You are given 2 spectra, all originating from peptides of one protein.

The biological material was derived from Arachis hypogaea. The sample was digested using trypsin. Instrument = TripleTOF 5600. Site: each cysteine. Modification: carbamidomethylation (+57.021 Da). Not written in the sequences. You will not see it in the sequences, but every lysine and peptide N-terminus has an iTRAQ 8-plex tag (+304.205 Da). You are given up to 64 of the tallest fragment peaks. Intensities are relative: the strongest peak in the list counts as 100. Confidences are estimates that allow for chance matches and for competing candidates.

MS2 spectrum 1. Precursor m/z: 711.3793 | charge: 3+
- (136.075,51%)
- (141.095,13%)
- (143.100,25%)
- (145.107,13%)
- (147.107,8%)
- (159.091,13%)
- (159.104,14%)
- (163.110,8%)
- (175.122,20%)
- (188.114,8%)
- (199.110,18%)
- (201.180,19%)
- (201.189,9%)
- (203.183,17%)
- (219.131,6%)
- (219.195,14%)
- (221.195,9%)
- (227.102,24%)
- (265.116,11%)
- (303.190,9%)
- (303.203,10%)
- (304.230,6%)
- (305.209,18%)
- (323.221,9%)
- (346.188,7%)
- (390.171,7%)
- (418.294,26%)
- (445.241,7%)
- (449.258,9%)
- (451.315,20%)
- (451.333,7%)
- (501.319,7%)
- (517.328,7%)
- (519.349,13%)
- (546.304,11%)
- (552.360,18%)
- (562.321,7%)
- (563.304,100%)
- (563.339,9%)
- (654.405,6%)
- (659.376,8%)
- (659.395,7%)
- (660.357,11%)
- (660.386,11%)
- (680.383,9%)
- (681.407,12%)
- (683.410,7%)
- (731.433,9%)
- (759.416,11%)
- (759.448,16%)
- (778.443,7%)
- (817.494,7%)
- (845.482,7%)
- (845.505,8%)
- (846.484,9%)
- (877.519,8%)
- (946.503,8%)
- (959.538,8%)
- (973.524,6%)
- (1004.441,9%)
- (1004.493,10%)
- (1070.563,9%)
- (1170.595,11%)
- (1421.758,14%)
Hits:
1) SGNPVWNNNSVLTVGNR (0.99)
Marked peaks:
159.09	immonium W
175.12	y1
305.21	tag ion
346.19	y3
449.26	b2
546.30	y5
563.30	b3
659.38	y6
660.36	b4
731.43	a5
759.42	b5
845.48	y8
959.54	y9
1170.60	y11-NH3

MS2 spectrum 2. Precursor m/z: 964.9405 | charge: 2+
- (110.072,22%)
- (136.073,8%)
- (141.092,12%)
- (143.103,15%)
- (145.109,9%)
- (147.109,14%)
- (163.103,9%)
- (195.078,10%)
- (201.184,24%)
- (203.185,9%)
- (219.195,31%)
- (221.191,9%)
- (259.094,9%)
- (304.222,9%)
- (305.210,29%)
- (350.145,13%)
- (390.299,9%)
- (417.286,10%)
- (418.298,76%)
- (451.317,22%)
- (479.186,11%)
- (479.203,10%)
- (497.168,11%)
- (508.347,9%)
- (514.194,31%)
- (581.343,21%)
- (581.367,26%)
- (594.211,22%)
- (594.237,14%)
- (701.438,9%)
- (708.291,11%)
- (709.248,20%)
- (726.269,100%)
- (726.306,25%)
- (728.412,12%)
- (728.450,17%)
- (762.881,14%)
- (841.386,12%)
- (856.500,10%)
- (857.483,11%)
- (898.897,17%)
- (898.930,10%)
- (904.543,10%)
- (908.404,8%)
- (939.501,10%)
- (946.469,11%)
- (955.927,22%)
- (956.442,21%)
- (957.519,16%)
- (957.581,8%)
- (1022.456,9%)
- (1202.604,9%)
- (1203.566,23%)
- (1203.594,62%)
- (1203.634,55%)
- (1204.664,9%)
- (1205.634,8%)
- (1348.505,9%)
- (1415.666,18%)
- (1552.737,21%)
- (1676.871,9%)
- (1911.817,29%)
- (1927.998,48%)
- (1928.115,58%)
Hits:
1) LYFQTMDPDHEDN (0.99)
Marked peaks:
110.07	immonium H
136.07	immonium Y
305.21	tag ion
350.15	int(PDH)
390.30	a1
418.30	b1
479.19	int(PDHE)
497.17	y4-NH3
514.19	y4
581.37	b2
594.21	int(PDHED)
709.25	y6-NH3
726.27	y6
841.39	b11(2+)
856.50	b4
898.90	b12(2+)
955.93	precursor-H2O(2+)
957.52	b5
1203.59	b7
1348.51	y11
1415.67	b9
1552.74	b10

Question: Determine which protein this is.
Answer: Catalase (Ahy_A08g037744, A0A445BRP0).

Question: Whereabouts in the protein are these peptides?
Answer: SGNPVWNNNSVLTVGNR (21-37), LYFQTMDPDHEDN (269-281).

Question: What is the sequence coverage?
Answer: Residues covered: 30; residues in the protein: 491; coverage: 6%.